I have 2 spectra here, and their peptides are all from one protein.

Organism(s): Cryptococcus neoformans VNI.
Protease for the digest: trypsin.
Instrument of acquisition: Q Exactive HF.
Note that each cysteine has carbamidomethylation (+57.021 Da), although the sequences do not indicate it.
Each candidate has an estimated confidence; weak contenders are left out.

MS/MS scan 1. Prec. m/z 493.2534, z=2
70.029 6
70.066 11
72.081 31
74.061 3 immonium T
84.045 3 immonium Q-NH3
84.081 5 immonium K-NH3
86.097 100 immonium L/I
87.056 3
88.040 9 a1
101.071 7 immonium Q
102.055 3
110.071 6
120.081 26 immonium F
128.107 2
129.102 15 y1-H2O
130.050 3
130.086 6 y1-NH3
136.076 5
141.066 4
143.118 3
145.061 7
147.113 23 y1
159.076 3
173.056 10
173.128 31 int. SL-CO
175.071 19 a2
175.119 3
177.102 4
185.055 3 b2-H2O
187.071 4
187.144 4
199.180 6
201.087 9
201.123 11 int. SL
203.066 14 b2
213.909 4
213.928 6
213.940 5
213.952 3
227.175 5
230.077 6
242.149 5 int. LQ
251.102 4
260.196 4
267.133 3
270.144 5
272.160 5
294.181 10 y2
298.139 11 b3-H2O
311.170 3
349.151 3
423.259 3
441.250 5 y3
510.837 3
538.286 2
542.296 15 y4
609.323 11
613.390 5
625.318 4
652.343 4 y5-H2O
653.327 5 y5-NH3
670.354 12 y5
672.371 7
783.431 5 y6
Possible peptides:
- DSLQTFFK (near certain, 99%)
Apparently also in the isolation window: DGGFADYIK (2+), giving 173.056 b2; 230.077 b3; 260.196 y2; 423.259 y3; 538.286 y4; 609.323 y5

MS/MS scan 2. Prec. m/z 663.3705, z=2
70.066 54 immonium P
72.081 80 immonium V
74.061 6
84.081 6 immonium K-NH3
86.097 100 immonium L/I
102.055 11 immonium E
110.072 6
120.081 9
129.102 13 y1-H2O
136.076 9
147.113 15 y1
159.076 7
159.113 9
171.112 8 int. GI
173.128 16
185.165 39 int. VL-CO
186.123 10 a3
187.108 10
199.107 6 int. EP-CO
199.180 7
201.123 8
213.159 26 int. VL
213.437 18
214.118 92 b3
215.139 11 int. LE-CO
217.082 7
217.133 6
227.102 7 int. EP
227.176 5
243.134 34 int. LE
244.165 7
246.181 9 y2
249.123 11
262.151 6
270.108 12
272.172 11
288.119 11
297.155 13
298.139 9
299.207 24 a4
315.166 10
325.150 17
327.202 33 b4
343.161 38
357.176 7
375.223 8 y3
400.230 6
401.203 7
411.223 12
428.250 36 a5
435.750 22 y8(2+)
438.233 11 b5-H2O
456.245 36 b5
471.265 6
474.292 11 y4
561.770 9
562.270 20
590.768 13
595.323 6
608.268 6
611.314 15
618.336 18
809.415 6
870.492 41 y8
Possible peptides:
- GGVLEPEGIVEVK (near certain, 99%)

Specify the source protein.
Acetyl-CoA carboxylase/biotin carboxylase (CNAG_05759, J9VTZ1).